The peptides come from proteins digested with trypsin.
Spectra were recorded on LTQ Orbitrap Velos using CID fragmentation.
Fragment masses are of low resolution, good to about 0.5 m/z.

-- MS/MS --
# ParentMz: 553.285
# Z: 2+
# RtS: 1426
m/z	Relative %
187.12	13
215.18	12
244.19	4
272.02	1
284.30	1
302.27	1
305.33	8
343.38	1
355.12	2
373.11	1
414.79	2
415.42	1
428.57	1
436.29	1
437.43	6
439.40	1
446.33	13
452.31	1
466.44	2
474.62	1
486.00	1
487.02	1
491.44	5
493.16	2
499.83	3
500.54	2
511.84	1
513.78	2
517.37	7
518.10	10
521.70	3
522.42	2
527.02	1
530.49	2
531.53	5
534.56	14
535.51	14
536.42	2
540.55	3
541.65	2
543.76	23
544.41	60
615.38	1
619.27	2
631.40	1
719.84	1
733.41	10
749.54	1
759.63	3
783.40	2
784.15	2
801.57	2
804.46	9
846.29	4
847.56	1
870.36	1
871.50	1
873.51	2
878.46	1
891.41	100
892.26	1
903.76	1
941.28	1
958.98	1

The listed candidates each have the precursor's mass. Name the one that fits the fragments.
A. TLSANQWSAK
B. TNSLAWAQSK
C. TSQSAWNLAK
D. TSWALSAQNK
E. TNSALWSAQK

TLSANQWSAK, labeled A. The counts of b and y ions that match are 14 for A, 3 for B, 2 for C, 2 for D and 3 for E.

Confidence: near certain
Explained peaks: 187.12 (a2+), 215.18 (b2+), 305.33 (y3+), 355.12 (b4-H2O+), 437.43 (y8-H2O++), 446.33 (y8++), 491.44 (y4+), 544.41 (prec-H2O++), 619.27 (y5+), 733.41 (y6+), 804.46 (y7+), 891.41 (y8+), 892.26 (y8+ 13C)